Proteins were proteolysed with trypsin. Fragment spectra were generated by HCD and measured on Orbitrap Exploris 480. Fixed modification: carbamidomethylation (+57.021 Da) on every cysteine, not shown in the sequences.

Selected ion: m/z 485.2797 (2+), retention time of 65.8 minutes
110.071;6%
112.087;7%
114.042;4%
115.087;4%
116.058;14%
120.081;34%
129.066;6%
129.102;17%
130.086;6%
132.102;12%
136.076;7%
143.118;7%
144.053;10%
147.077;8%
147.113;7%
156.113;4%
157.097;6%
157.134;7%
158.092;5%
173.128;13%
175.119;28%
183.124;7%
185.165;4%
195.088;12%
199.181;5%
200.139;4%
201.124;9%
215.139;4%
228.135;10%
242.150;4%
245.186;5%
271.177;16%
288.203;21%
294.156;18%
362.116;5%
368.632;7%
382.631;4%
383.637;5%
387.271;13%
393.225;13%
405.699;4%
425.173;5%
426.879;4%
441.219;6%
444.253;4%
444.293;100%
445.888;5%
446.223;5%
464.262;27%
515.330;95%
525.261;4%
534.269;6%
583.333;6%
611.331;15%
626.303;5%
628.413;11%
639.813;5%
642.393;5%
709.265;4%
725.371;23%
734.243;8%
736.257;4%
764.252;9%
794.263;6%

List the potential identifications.
GHVVAFNIL
Certainty: 0.99

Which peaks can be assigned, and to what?
110.07 is imm. H | 120.08 is imm. F | 132.10 is y1 | 195.09 is b2 | 245.19 is y2 | 294.16 is b3 | 393.23 is b4 | 464.26 is b5 | 583.33 is a6 | 611.33 is b6 | 725.37 is b7

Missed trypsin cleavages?
Missed cleavages: none.